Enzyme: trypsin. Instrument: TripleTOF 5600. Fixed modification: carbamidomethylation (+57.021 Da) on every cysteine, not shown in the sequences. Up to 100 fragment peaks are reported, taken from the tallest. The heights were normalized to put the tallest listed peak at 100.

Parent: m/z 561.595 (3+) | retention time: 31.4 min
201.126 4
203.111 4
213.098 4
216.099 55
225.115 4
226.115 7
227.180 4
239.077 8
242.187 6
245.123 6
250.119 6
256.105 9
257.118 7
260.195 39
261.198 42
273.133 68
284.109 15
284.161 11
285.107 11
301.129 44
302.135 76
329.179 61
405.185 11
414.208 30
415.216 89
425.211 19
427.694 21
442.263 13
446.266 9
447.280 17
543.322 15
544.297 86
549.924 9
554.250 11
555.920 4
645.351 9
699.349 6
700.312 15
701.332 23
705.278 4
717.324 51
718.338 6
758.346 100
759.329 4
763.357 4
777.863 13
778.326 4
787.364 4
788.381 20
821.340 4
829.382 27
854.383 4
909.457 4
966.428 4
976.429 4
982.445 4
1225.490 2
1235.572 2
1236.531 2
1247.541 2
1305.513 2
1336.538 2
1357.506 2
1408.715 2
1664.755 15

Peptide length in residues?
It has 14 residues.

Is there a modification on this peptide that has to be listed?
No, there is none to report.

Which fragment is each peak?
425.211	y(3)
554.250	y(4)
701.332	y(5)
758.346	y(6)
829.382	y(7)
966.428	y(8)
777.863	y(13)^2
717.324	b(6)
854.383	b(7)
427.694	b(7)^2
982.445	b(9)
245.123	y(2)-NH3
700.312	b(6)-NH3
555.920	parent-NH3^3

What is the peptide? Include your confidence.
* QYRPGDHAGFEYSR (secure, 99%)

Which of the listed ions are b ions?
b6, b7 and b9.